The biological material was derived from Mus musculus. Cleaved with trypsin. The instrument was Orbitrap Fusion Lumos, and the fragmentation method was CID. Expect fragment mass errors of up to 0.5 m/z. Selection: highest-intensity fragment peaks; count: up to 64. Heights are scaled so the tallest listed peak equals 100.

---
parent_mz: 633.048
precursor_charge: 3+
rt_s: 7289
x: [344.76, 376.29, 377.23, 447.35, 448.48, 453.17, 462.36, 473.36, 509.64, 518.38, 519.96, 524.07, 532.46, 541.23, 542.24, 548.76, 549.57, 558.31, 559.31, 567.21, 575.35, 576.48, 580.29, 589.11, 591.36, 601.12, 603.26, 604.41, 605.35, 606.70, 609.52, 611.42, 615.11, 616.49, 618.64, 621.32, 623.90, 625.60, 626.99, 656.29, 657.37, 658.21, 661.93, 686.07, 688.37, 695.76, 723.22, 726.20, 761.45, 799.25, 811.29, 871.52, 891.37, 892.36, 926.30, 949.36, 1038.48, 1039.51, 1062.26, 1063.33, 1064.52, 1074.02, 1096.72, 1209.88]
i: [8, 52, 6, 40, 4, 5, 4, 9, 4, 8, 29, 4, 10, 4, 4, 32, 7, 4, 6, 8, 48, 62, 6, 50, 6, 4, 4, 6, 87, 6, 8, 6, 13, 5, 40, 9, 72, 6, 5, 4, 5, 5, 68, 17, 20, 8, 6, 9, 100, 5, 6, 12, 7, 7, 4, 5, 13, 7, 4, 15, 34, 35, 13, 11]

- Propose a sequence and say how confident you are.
  (tmt)-NPALWDLGIIQAK(tmt) 99%

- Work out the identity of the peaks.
  - 376.29: y1
- 447.35: y2
- 575.35: y3
- 688.37: y4
- 344.76: y4^2
- 625.60: b4
- 1096.72: b8
- 548.76: b8^2
- 1209.88: b9
- 605.35: b9^2
- 661.93: b10^2
- 726.20: b11^2
- 761.45: b12^2
- 377.23: y1 M+1
- 448.48: y2 M+1

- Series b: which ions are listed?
  b4, b8, b9, b10, b11 and b12.

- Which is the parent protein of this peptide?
  Kinesin family member 13B (Kif13b, A0A286YCV9), residues 962 to 974.